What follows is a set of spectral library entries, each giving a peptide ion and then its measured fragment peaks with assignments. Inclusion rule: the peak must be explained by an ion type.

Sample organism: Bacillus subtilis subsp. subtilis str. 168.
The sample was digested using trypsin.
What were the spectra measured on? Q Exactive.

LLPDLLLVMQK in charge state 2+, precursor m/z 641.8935
104.0541 [7.46] "Imm-M"
129.1026 [36.40] "y1-H2O"
130.0863 [19.75] "y1-NH3"
147.1128 [11.91] "y1"
185.0919 [17.81] "internal-PD-CO"
199.1807 [100.00] "a2"
213.0870 [89.94] "internal-PD"
227.1759 [23.58] "b2"
229.1179 [8.82] "internal-DL"
257.1599 [5.24] "y2-H2O"
258.1458 [11.17] "y2-NH3"
260.1067 [11.14] "internal-MQ"
275.1708 [9.22] "y2"
326.1714 [72.80] "internal-LPD"
406.2091 [34.50] "y3"
411.2574 [7.37] "a4"
439.2538 [24.88] "b4"
505.2808 [25.63] "y4"
524.3448 [8.07] "a5"
528.8102 [14.14] "y9++"
552.3359 [18.16] "b5"
618.3616 [32.20] "y5"
651.4005 [14.81] "internal-PDLLLV"
731.4436 [22.11] "y6"
844.5283 [18.20] "y7"
959.5547 [32.47] "y8"
1056.6062 [25.73] "y9"
Certainty: 99%

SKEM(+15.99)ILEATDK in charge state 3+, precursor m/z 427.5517
102.0553 [25.58] "Imm-E"
129.1025 [100.00] "y1-H2O"
130.0866 [30.15] "y1-NH3"
147.1129 [66.50] "y1"
262.1396 [69.27] "y2"
345.1768 [11.34] "b3"
363.1872 [39.31] "y3"
434.2256 [55.81] "y4"
492.2137 [44.21] "b4"
545.2526 [38.07] "y5-H2O"
563.2665 [65.50] "y5"
577.3036 [15.55] "a5"
605.2959 [51.61] "b5"
Certainty: 99%

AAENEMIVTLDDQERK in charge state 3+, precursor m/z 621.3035
102.0554 [36.23] "Imm-E"
104.0529 [10.66] "Imm-M"
115.0869 [89.31] "a2"
129.1022 [41.16] "y1-H2O"
130.0863 [11.63] "y1-NH3"
143.0816 [68.95] "b2"
147.1129 [25.93] "y1"
303.2145 [10.94] "y2"
355.1240 [26.39] "internal-ENE-H2O"
373.1347 [22.55] "internal-ENE"
375.1327 [34.03] "internal-NEM"
502.7533 [13.89] "y8++"
552.2903 [16.54] "y9++"
560.3177 [18.26] "y4"
608.8254 [6.71] "y10++"
675.3410 [13.85] "y5"
772.3599 [8.80] "y6-H2O"
790.3669 [45.26] "y6"
903.4502 [38.77] "y7"
1004.4992 [100.00] "y8"
1103.5748 [46.41] "y9"
1216.6434 [23.14] "y10"
Certainty: 99%

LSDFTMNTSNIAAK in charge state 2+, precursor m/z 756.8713
120.0811 [86.04] "Imm-F"
129.1023 [34.69] "y1-H2O"
130.0866 [20.30] "y1-NH3"
147.1125 [52.71] "y1"
173.1283 [61.74] "a2"
183.1131 [39.41] "b2-H2O"
201.1233 [52.94] "b2"
218.1498 [34.69] "y2"
289.1873 [57.99] "y3"
298.1401 [71.77] "b3-H2O"
346.1374 [25.50] "internal-DFT-H2O"
350.1337 [10.77] "internal-SDF"
364.1487 [11.81] "internal-DFT"
451.1801 [8.79] "internal-SDFT"
603.3472 [37.40] "y6"
704.3922 [45.44] "y7"
801.4150 [13.58] "y8-NH3"
818.4361 [71.09] "y8"
949.4791 [91.55] "y9"
1050.5232 [100.00] "y10"
1197.5891 [17.47] "y11"
1312.6268 [18.24] "y12"
Certainty: 99%

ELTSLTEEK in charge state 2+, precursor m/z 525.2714
102.0555 [27.17] "a1"
129.1026 [84.03] "y1-H2O"
130.0862 [42.72] "y1-NH3"
147.1133 [50.29] "y1"
215.1398 [100.00] "a2"
258.1454 [24.88] "y2-H2O"
276.1561 [34.74] "y2"
387.1886 [15.28] "y3-H2O"
413.2010 [10.41] "b4-H2O"
506.2448 [38.92] "y4"
619.3301 [26.95] "y5"
706.3622 [32.40] "y6"
807.4054 [49.76] "y7"
Certainty: 99%